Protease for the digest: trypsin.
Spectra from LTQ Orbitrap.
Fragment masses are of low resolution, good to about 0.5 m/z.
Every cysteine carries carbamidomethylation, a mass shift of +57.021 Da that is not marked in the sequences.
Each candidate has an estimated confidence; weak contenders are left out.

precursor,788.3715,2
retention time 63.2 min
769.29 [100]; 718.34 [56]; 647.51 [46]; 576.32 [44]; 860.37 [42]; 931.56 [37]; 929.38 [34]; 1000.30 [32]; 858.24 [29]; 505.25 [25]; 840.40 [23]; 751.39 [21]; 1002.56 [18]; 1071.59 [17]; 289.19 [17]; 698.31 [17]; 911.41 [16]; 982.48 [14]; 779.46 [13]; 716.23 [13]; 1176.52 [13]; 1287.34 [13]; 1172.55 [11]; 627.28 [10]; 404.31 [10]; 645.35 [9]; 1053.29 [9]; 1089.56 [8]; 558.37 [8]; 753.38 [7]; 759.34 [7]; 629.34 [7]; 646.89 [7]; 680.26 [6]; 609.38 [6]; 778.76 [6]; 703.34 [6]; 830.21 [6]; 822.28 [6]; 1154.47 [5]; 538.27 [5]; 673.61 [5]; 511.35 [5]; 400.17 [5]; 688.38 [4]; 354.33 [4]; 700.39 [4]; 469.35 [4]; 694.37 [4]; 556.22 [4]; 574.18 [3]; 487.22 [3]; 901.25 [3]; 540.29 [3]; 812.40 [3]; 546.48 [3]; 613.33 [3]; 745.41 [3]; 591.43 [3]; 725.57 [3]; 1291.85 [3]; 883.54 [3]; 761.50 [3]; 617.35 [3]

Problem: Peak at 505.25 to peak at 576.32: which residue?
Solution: The difference is 71.07, which corresponds to alanine (A), residue mass 71.04.

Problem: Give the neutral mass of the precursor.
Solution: The expression (m/z − 1.00728) × 2 evaluates to 1574.728 Da.

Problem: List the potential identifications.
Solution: GLGGDSSAAAAAAATDGGR (prob. 99%)

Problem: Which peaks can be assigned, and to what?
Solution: {"y3": 289.19, "y4": 404.31, "y5": 505.25, "y6": 576.32, "y7": 647.51, "y8": 718.34, "y10": 860.37, "y11": 931.56, "y12": 1002.56, "y13": 1089.56, "y14": 1176.52, "y17 2+": 703.34, "b5": 400.17, "b7": 574.18, "b8": 645.35, "b9": 716.23, "b11": 858.24, "b12": 929.38, "b13": 1000.30, "b14": 1071.59, "b15": 1172.55, "b16": 1287.34, "y6-H2O": 558.37, "y7-H2O": 629.34, "y8-H2O": 700.39, "b6-H2O": 469.35, "b7-H2O": 556.22, "b8-H2O": 627.28, "b9-H2O": 698.31, "b10-H2O": 769.29, "b11-H2O": 840.40, "b12-H2O": 911.41, "b13-H2O": 982.48, "b15-H2O": 1154.47, "a8": 617.35, "a9": 688.38, "a10": 759.34, "prec-H2O 2+": 779.46}